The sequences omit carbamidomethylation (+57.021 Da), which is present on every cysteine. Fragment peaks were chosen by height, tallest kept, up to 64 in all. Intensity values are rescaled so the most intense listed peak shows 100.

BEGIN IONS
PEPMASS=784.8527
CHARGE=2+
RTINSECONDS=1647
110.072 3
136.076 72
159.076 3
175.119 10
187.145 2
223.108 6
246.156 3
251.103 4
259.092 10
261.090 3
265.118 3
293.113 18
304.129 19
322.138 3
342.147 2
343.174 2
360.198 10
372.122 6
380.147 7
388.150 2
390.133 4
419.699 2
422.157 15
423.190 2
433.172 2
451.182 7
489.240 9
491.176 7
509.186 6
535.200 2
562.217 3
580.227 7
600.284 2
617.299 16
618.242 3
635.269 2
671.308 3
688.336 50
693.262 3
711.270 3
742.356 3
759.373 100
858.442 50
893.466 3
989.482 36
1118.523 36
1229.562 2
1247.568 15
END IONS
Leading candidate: ASYEEMVAAQENAR
Assignment confidence: 99%
Mods: none; Matched intensity: 94%; Backbone bonds with an ion: 12 of 13; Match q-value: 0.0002; From protein: Energy-dependent translational throttle protein EttA (ettA, A0A0H3CA59); Measured neutral mass: 1567.691 Da; Peptide ends: one end was not made by the enzyme; Order taken from the database: A1-S2
Peak identities:
- 136.076: immonium Y
- 159.076: b2
- 175.119: y1
- 223.108: internal-SY-28
- 246.156: y2
- 251.103: internal-SY
- 259.092: internal-EE
- 261.090: internal-EM
- 265.118: internal-YE-28
- 293.113: internal-YE
- 304.129: b3-18
- 322.138: b3
- 343.174: y3-17
- 360.198: y3
- 372.122: internal-EEM-18
- 380.147: internal-SYE
- 390.133: internal-EEM
- 422.157: internal-YEE
- 423.190: a4
- 433.172: b4-18
- 451.182: b4
- 489.240: y4
- 509.186: internal-SYEE
- 562.217: b5-18
- 580.227: b5
- 617.299: y5
- 671.308: y6-17
- 688.336: y6
- 711.270: b6
- 759.373: y7
- 858.442: y8
- 989.482: y9
- 1118.523: y10
- 1229.562: y11-18
- 1247.568: y11

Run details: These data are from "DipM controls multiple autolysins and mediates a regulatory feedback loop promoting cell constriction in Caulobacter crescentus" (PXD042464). Derived from Caulobacter vibrioides. Experimental condition: strain: NA1000 derivative; material: cells; extract: anti-FLAG co-immunoprecipitation after formaldehyde crosslinking. Cleavage enzyme: trypsin. Recorded with HCD fragmentation (instrument: Q Exactive Plus).